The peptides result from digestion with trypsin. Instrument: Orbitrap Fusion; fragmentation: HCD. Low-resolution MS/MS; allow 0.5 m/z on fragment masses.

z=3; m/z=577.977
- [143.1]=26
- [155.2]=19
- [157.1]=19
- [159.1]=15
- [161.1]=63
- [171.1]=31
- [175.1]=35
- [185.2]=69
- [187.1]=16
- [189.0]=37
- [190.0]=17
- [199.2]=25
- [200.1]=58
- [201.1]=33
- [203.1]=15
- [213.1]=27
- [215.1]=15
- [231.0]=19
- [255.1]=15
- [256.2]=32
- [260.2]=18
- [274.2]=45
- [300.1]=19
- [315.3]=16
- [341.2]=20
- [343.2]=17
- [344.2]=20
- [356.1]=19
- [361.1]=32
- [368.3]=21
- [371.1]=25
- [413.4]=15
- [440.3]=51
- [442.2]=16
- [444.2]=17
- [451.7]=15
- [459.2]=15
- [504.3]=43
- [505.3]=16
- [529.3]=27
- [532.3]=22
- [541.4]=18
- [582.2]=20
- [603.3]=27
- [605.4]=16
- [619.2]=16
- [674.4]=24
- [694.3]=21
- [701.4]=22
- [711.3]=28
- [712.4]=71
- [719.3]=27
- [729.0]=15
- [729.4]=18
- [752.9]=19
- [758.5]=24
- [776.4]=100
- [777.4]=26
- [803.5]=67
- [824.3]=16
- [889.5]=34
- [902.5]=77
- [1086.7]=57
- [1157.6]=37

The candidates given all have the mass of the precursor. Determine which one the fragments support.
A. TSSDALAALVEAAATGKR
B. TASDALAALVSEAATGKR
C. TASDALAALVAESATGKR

Option A, TSSDALAALVEAAATGKR. The number of matched b and y ions is 12 for A, 6 for B and 6 for C.

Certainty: confident, 99%
Fragment matches: y1-H2O = 157.1; a2 = 161.1; b2-H2O = 171.1; y1 = 175.1; b2 = 189.0; y3-NH3 = 343.2; b5-H2O or y4-NH3 = 444.2; y9(2+) = 451.7; y5 = 532.3; y6 = 603.3; y7 = 674.4; y15(2+) = 729.4; y8 = 803.5; y9 = 902.5; y11 = 1086.7; y12 = 1157.6